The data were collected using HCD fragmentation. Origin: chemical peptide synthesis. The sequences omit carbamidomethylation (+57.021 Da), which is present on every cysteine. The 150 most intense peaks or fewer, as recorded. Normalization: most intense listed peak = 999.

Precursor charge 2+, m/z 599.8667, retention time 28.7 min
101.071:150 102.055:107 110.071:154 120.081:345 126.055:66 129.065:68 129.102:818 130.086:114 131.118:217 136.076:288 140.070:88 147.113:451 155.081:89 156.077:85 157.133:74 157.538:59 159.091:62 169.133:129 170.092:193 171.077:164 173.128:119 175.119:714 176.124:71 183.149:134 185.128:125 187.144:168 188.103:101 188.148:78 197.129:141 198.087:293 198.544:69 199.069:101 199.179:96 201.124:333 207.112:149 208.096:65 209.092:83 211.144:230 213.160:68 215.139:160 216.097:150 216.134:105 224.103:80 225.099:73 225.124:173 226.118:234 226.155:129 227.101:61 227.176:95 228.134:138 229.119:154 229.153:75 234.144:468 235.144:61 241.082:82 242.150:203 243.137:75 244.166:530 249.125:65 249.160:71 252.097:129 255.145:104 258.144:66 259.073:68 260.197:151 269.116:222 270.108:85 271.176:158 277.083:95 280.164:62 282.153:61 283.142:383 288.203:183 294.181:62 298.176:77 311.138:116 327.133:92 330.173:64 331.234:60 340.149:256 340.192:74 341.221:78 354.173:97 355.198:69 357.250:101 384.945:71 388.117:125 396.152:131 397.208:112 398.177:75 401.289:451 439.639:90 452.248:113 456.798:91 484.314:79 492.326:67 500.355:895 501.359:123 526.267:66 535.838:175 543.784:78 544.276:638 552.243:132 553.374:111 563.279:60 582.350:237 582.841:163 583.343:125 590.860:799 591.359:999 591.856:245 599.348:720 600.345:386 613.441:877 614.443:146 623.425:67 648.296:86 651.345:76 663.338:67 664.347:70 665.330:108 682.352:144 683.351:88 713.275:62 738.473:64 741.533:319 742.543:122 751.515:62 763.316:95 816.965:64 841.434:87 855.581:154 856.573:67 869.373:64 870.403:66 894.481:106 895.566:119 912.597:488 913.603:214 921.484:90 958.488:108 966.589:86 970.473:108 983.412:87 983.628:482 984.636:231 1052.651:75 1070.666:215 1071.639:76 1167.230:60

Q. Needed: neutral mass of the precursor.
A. The value is 1197.719 Da, the product of (m/z − 1.00728) and 2.

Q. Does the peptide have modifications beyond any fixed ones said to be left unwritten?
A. Modifications to report: none.

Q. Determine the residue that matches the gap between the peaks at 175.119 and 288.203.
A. The gap comes to 113.084. The residue that fits is leucine or isoleucine (L/I), residue mass 113.084.

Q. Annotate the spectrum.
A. y1 (175.12), y2 (288.20), y3 (401.29), y4 (500.36), y5 (613.44), y6 (741.53), y7 (855.58), y8 (912.60), y8^2 (456.80), y9 (983.63), y9^2 (492.33), y10 (1070.67), y10^2 (535.84), b2 (216.10), y2-17 (271.18), y8-17 (895.57), y10-18 (1052.65), b2-18 (198.09), b2-17 (199.07), b3-17 (270.11), b4-17 (327.13), b7-17 (682.35), a1 (101.07), a2 (188.10), prec-18^2 (590.86), prec-17^2 (591.36), internal-AG (129.07), internal-LI-28 (199.18), internal-LV (213.16), internal-LI (227.18), y1 iso1 (176.12), y4 iso1 (501.36), prec-17^2 iso1 (591.86), y5 iso1 (614.44), b7-17 iso1 (683.35), y6 iso1 (742.54), y8 iso1 (913.60), y9 iso1 (984.64)

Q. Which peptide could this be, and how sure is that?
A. QSAGNKLVLIR (confidence 99%)